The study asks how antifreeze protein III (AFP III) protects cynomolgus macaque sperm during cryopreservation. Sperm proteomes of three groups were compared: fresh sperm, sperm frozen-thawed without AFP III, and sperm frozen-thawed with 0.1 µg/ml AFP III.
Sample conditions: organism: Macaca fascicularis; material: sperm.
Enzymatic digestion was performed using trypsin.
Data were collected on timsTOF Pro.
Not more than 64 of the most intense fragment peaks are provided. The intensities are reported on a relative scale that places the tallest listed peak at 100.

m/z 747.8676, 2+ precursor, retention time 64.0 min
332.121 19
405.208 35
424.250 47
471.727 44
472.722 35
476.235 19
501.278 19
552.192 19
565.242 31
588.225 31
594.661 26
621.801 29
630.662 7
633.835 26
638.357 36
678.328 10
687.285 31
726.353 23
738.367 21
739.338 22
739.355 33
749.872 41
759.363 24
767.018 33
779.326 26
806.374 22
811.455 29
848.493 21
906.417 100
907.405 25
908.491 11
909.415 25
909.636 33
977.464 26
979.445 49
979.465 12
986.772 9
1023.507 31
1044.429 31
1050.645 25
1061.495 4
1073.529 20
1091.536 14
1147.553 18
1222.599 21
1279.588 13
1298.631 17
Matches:
- SIFGLAPMLSDTDK (highly likely, 90%)
Mods: none
Molecular formula: C66H107N15O22S
Error: -15.3 ppm
Explained intensity: 22%
Cleavages seen: 6 of 13
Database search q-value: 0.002
Measured neutral mass: 1493.721 Da
Specificity: one end was not made by the enzyme
Stretches of unproven order: S1-F3, P7-M8, S10-K14
Matched peaks:
- 565.242: y5
- 678.328: y6
- 906.417: y8
- 977.464: y9
- 1147.553: y11
- 405.208: b4
- 1073.529: y10-NH3
- 739.355: precursor-NH3++